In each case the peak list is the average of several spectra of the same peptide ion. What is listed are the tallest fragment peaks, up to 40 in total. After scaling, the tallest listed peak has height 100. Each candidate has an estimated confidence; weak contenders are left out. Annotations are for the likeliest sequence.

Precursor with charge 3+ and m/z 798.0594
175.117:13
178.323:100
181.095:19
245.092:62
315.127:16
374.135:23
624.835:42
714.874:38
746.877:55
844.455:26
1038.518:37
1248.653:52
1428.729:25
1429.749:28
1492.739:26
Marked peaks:
245.092: b(2)
746.877: y(14)++
1248.653: y(12)
624.835: y(12)++
714.874: y(14)-CH4SO++
1038.518: y(10)
1429.749: y(14)-CH4SO iso1
1492.739: y(14)
844.455: y(8)
1428.729: y(14)-CH4SO
374.135: b(3)
181.095: y(3)++
315.127: internal-NEA
175.117: y(1)
Candidate: M(ox)PEVNEAIPM(ox)PLGHGALEIGER
Match confidence: 0.90
Formula: C102H166N28O34S2
Bond coverage: 8 of 21
From protein: Lipopolysaccharide heptosyltransferase 2 (waaF, P37692)
Organism: Escherichia coli

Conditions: This sample is of Escherichia coli origin. The experiment used HCD for fragmentation.